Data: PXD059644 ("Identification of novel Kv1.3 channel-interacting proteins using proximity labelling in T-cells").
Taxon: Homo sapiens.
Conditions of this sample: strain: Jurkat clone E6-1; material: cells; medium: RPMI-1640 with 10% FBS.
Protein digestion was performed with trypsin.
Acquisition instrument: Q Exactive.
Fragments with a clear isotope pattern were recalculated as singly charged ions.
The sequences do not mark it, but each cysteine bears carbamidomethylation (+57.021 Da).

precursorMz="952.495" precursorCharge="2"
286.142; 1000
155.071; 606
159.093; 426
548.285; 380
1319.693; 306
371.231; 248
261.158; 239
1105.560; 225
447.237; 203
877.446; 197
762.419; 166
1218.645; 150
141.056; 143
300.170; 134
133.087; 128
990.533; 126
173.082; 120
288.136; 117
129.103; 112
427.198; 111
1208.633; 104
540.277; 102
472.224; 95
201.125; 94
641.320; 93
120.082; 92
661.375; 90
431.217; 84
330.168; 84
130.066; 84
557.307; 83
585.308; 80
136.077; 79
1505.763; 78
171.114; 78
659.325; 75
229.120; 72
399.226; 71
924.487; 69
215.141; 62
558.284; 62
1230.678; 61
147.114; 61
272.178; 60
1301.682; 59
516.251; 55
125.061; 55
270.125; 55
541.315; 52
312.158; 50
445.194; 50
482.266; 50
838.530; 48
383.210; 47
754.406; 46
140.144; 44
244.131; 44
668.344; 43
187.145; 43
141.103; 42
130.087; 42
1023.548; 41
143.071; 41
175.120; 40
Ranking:
  LGDLWTLDIDTLTWNK (prob. 99%)
Formula: C88H134N20O27; Backbone bonds with an ion: 14 of 15; Protein match: Host cell factor 1 (HCFC1, P51610); Species: Homo sapiens; Order not fixed by the main ion series: L1-G2
Fragment assignments: b(3) = 286.14 | W immonium = 159.09 | y(4) = 548.29 | y(11) = 1319.69 | a(4) = 371.23 | y(2) = 261.16 | y(9) = 1105.56 | y(3) = 447.24 | y(7) = 877.45 | y(6) = 762.42 | y(10) = 1218.65 | y(8) = 990.53 | internal WT = 288.14 | y(1)-H2O = 129.10 | internal GDLW = 472.22 | internal DL-CO = 201.13 | y(5) = 661.38 | internal DTLT = 431.22 | internal TLD = 330.17 | b(5) = 585.31 | y(12) = 1505.76 | b(2) = 171.11 | internal DL = 229.12 | b(4) = 399.23 | internal TL = 215.14 | y(1) = 147.11 | y(11)-H2O = 1301.68 | internal DLWT = 516.25 | internal WT-H2O = 270.13 | internal TLD-H2O = 312.16 | internal DIDT = 445.19 | y(2)-NH3 = 244.13 | b(6)-H2O = 668.34 | internal TL-CO = 187.15 | y(1)-NH3 = 130.09